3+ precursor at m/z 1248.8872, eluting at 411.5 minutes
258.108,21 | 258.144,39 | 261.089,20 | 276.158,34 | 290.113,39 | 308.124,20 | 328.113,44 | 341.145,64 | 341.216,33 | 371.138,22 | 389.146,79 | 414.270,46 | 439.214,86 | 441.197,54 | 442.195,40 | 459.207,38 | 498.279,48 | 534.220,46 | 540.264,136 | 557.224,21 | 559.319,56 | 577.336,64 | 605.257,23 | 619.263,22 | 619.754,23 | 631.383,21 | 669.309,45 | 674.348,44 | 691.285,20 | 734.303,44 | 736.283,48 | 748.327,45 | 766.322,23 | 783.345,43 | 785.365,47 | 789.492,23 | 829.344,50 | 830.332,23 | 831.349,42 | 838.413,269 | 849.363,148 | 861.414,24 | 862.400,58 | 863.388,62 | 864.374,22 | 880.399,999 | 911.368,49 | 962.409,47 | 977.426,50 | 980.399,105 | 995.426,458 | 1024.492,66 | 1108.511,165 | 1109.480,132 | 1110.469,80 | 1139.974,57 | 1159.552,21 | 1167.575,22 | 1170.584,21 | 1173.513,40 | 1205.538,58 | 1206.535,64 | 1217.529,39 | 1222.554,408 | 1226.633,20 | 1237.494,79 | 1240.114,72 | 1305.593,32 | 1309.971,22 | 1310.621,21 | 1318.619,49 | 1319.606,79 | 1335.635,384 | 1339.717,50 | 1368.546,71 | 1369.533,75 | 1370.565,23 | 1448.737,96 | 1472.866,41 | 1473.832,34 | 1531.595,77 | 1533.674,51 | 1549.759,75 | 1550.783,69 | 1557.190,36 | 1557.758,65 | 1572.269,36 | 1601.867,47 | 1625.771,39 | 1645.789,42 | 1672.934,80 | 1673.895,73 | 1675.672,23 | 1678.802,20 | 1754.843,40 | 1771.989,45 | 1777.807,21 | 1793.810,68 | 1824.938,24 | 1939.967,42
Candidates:
* M(ox)KEESDIMEQMYGSYIDETILNLDPNETYEK: confident, 99%
PTMs: oxidation on M1
Molecular formula: C160H246N36O61S3
Theoretical neutral mass: 3743.6416 Da
Mass error: -0.5 ppm
Intensity explained: 65%
Backbone bonds with an ion: 23 of 30
Assignments: EQ internal 258.108, y2-H2O 258.144, ME internal 261.089, y2 276.158, YGS-H2O internal 290.113, YGS internal 308.124, PNE internal 341.145, ILN internal 341.216, MEQ-H2O internal 371.138, MEQ internal 389.146, y3 439.214, PNET internal 442.195, IDET internal 459.207, b4 534.220, y4 540.264, PNETY internal 605.257, b10++ 619.263, y5 669.309, b6 736.283, b12++ 766.322, y6 783.345, b7-CH4SO 785.365, b14-H2O++ 829.344, b7-H2O 831.349, b7 849.363, y7-H2O 862.400, y7-NH3 863.388, y7 880.399, b15-NH3++ 911.368, b8-H2O 962.409, y8-H2O 977.426, b8 980.399, y8 995.426, y9 1108.511, b19-H2O++ 1139.974, y10-NH3 1205.538, y10-NH3 iso1 1206.535, y10 1222.554, b10 1237.494, y22++ 1318.619, y11 1335.635, b11 1368.546, y12 1448.737, b12 1531.595, y13 1549.759, b14 1675.672, y14 1678.802, y15 1793.810

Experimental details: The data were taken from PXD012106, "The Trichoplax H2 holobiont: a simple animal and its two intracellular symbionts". Material from Trichoplax sp. H2 was analysed. The protease used was trypsin. Fragmentation by HCD; spectra measured on Q Exactive.